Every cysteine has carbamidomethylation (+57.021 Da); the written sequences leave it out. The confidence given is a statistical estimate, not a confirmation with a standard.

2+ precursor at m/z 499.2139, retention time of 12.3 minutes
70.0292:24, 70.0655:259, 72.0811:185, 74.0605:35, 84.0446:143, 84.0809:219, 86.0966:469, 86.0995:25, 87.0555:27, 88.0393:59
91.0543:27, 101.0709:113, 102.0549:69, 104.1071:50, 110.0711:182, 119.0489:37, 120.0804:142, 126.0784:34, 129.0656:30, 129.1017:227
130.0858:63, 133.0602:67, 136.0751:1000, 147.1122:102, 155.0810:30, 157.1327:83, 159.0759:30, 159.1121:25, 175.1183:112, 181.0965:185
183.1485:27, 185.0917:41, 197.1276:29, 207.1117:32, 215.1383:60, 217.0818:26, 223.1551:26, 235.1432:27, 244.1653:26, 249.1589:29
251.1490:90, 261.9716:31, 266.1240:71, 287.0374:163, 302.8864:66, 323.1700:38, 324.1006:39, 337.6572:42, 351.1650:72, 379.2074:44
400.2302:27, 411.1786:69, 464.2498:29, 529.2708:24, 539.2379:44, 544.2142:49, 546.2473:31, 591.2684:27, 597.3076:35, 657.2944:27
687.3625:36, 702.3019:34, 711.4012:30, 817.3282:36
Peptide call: unassigned
Precursor neutral mass: 996.413 Da

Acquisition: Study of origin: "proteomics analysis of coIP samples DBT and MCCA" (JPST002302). The origin of the sample is Mus musculus. Sample details: genotype: wild type; treatment: anti-MCCA antibody pull-down. For digestion, trypsin was used. MS/MS on Q Exactive, fragmentation by HCD.